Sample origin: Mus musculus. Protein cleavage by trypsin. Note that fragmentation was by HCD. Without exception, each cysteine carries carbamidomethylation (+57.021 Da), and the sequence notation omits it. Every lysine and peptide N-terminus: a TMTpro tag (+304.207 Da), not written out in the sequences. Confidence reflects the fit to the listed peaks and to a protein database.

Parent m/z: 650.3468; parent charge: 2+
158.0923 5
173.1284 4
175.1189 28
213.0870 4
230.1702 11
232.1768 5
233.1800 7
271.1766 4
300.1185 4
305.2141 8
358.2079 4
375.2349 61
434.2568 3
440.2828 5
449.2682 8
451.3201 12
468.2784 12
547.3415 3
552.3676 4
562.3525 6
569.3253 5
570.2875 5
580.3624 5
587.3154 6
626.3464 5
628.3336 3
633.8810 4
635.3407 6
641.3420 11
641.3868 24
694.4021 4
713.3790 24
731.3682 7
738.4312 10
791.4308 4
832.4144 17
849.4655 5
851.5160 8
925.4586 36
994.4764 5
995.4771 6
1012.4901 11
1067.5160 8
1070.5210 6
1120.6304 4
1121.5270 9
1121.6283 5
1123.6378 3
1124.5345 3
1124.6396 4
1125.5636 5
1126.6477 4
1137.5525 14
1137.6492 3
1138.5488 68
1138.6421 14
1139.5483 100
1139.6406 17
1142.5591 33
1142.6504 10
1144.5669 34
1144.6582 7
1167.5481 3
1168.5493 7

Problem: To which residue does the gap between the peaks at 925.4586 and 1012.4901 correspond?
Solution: Measured gap 87.0315 versus residue mass 87.0320: a match to serine (S).

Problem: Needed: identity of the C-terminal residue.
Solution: Arginine, R.

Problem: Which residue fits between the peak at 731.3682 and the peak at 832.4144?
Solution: Between the peaks lies a gap of 101.0462, matching threonine (T), for which the residue mass is 101.0477.

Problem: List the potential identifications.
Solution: YTGSPDSLR
ID confidence: 99%
Other possibilities: none in contention

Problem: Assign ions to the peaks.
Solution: {"y1-NH3": 158.0923, "y1": 175.1189, "y2-NH3": 271.1766, "SPD internal": 300.1185, "intact tag": 305.2141, "y3-NH3": 358.2079, "y3": 375.2349, "a1": 440.2828, "b1": 468.2784, "b2": 569.3253, "y5-NH3": 570.2875, "y5": 587.3154, "b3": 626.3464, "prec-H2O(2+)": 641.3420, "b4": 713.3790, "y7": 731.3682, "y8": 832.4144, "b6": 925.4586, "b7-H2O": 994.4764, "b7-H2O isotope": 995.4771, "b7": 1012.4901}

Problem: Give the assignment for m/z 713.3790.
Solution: The peak at m/z 713.3790 belongs to b4, i.e. the first 4 residues (YTGS), charge 1+.

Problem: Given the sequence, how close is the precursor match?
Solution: Referenced to the computed m/z of 650.3468, the error is -0.1 ppm.

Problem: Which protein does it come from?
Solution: Plexin-A4 (Plxna4, Q80UG2), residues 1626 to 1634; the same sequence is also encoded elsewhere (other genes: 1).